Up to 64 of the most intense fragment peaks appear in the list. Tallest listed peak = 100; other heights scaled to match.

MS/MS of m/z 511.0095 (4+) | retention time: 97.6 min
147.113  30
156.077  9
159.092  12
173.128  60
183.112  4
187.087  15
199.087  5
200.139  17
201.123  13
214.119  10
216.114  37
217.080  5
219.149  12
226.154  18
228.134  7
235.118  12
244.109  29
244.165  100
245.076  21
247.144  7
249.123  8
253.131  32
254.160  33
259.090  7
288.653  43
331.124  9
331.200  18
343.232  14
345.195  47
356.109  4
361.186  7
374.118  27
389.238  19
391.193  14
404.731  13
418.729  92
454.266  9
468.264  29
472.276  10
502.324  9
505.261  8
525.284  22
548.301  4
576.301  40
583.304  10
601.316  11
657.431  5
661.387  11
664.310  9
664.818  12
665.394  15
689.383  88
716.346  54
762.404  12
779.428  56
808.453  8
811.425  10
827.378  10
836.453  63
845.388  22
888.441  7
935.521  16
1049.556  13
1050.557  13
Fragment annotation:
147.113 y1 +K
244.165 y2 +P
343.232 y3 +V
472.276 y4 +E
601.316 y5 +E
716.346 y6 +D
845.388 y7 +E
254.160 b2 +RP
505.261 b4 +HN
576.301 b5 +A
288.653 b5^2
689.383 b6 +I
345.195 b6^2
836.453 b7 +F
418.729 b7^2
935.521 b8 +V
468.264 b8^2
1049.556 b9 +N
525.284 b9^2
226.154 y2-H2O
454.266 y4-H2O
583.304 y5-H2O
827.378 y7-H2O
548.301 a5
661.387 a6
808.453 a7
214.119 internal-VN
217.080 internal-ED-CO
219.149 internal-FV-CO
235.118 internal-PH
245.076 internal-ED
247.144 internal-FV
259.090 internal-EE
356.109 internal-EDE-H2O
361.186 internal-FVN
374.118 internal-EDE
1050.557 b9 13C
Top candidate: RPHNAIFVNFEDEEVPK, 0.99
Monoisotopic mass: 2040.0065 Da
Mass error: +1.2 ppm
Protein's organism: Homo sapiens
Neutral mass: 2040.009 Da
Residues whose order the peaks leave open: R1-P2, H3-N4

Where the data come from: The sample was prepared from Homo sapiens. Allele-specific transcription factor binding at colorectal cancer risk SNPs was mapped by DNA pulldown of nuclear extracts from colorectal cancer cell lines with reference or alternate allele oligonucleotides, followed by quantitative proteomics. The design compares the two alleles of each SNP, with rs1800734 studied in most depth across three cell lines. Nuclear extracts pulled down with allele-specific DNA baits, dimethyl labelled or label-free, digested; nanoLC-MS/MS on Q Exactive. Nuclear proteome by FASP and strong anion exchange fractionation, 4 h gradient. Sample details: strain: LoVo. Proteins were proteolysed with trypsin. These are HCD spectra.